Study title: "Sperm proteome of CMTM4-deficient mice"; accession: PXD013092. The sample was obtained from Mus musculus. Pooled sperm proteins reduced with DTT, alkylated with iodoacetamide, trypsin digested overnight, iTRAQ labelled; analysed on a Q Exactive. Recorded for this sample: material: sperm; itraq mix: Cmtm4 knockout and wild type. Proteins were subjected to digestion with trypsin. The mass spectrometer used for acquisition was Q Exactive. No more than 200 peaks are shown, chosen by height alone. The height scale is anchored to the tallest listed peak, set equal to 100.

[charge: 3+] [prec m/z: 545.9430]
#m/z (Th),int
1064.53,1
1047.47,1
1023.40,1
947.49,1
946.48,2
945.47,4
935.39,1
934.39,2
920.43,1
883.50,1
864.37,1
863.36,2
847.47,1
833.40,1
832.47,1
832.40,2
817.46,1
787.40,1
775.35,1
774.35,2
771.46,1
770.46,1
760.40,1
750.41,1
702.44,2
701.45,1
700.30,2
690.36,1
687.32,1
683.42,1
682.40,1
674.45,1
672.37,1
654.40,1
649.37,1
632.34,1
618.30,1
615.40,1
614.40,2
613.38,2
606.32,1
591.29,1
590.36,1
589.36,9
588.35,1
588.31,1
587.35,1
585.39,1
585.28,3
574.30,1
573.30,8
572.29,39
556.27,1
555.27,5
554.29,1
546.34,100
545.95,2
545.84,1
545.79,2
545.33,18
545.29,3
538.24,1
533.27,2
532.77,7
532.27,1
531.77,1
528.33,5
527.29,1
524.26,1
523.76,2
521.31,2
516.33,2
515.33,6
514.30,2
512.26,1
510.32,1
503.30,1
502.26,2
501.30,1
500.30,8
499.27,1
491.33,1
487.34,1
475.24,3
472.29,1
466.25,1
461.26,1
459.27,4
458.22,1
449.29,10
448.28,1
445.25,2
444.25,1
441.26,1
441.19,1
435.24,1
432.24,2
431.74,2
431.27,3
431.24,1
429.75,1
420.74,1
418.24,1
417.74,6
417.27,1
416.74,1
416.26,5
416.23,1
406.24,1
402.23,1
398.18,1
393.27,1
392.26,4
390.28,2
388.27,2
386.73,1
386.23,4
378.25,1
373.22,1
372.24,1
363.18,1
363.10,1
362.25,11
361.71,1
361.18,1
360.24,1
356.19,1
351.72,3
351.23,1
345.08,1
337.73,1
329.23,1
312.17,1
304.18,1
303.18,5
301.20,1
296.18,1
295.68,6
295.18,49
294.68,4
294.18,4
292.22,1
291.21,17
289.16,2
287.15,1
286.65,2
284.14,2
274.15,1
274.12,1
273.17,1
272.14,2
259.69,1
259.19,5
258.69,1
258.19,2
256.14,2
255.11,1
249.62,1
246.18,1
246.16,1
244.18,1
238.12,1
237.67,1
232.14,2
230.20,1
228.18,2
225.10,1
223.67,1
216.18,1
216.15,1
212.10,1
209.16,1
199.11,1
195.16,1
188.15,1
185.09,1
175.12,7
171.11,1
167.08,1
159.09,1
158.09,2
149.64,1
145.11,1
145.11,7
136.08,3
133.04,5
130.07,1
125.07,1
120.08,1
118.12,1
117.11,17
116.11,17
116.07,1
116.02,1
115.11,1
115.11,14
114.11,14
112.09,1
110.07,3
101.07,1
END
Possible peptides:
1. (itraq4)-K(itraq4)GDIC(cam)SDPWNR (0.99)
Molecular formula: C64[13C]6H110N20[15N]2O21S
Monoisotopic mass: 1634.8079 Da
Matched intensity: 43%
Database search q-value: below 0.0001
Precursor neutral mass: 1634.807 Da
Labelled peaks:
295.18,b3^2
572.29,y4
117.11,reporter
116.11,reporter
114.11,reporter
115.11,reporter
589.36,b3
573.30,y4 isotope
175.12,y1
145.11,tag ion
532.77,b7^2
295.68,b3^2 isotope
133.04,imm. C(cam)
555.27,y4-17
475.24,y3
351.72,b4^2
774.35,y6
431.74,b5^2
934.39,y7
284.14,internal-PW
286.65,y4^2
533.27,b7^2 isotope
432.24,b5^2 isotope
702.44,b4
289.16,y2
256.14,internal-PW-28
272.14,y2-17
523.76,b7-18^2
545.95,precursor^3
158.09,y1-17
1064.53,b7
590.36,b3 isotope
1047.47,y8
458.22,y3-17
159.09,imm. W
398.18,internal-PWN
687.32,y5
363.10,internal-C(cam)SD
209.16,b1^2
935.39,y7 isotope
574.30,y4 2nd isotope
466.25,b6-18^2
115.11,reporter
118.12,reporter isotope
674.45,a4
556.27,y4-17 isotope
296.18,b3^2 2nd isotope
554.29,y4-18
274.12,internal-IC(cam)
112.09,imm. R-17
287.15,y4^2 isotope
237.67,b2^2
775.35,y6 isotope
345.08,internal-C(cam)SD-18
524.26,b7-18^2 isotope